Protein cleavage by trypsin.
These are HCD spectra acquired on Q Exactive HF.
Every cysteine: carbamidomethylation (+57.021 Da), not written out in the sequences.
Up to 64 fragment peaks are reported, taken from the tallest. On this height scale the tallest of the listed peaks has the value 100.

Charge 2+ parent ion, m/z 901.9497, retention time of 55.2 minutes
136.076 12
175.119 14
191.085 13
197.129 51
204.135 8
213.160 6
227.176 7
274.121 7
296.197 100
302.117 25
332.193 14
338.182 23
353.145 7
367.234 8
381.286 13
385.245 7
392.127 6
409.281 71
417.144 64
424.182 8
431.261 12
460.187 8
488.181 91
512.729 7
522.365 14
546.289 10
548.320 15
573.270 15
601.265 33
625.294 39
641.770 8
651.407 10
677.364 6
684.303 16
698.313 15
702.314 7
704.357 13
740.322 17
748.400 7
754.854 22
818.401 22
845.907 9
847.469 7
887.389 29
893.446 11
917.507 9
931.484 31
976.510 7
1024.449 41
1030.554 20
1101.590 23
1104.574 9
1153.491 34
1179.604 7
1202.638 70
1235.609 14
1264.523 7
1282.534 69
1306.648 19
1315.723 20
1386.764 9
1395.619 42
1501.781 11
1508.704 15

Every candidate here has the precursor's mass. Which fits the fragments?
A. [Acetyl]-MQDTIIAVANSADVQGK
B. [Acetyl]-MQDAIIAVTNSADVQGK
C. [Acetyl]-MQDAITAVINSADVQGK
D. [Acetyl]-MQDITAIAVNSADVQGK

Best fit: C
Matched b and y ions stand at 10 for A, 14 for B, 18 for C and 12 for D.

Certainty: very high
Fragment matches:
  204.135 y2
  274.121 a2
  302.117 b2
  332.193 y3
  385.245 ITAV internal
  417.144 b3
  431.261 y4
  460.187 a4
  488.181 b4
  546.289 y5
  573.270 a5
  601.265 b5
  684.303 b6-H2O
  702.314 b6
  704.357 y7
  818.401 y8
  893.446 precursor-NH3(2+)
  931.484 y9
  1030.554 y10
  1101.590 y11
  1202.638 y12
  1315.723 y13
  1386.764 y14
  1501.781 y15